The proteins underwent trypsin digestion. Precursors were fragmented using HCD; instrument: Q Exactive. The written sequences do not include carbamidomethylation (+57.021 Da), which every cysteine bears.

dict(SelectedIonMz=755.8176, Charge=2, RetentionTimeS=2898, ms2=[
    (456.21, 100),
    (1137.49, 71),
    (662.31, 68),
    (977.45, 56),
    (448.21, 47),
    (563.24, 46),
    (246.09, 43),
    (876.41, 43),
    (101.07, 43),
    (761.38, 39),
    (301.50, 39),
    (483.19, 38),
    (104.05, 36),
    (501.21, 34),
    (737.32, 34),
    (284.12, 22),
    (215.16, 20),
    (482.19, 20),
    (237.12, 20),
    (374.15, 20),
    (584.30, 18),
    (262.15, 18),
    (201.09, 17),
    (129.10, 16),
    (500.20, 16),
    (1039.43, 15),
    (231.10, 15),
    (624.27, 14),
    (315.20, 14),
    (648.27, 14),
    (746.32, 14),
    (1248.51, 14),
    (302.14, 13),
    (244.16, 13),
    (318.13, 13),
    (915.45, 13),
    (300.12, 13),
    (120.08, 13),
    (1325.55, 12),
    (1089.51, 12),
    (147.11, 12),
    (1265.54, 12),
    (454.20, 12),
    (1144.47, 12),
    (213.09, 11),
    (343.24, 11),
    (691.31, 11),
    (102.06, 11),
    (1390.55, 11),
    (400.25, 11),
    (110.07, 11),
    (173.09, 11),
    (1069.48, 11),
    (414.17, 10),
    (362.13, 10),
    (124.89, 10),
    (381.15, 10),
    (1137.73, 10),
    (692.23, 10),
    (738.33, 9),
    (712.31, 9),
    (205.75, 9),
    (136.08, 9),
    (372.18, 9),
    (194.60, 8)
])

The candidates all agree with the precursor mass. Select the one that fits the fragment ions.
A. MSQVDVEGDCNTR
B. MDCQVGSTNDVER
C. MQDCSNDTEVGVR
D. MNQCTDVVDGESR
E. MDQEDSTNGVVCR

Answer: D

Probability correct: 99%
Peak annotations: {"y10": 1137.49, "y6": 662.31, "y9": 977.45, "y4": 448.21, "y5": 563.24, "b2": 246.09, "y8": 876.41, "Imm-Q": 101.07, "y7": 761.38, "Imm-M": 104.05, "b3": 374.15, "y2": 262.15, "y11-H2O^2+": 624.27, "y11-NH3": 1248.51, "y11": 1265.54, "Imm-E": 102.06}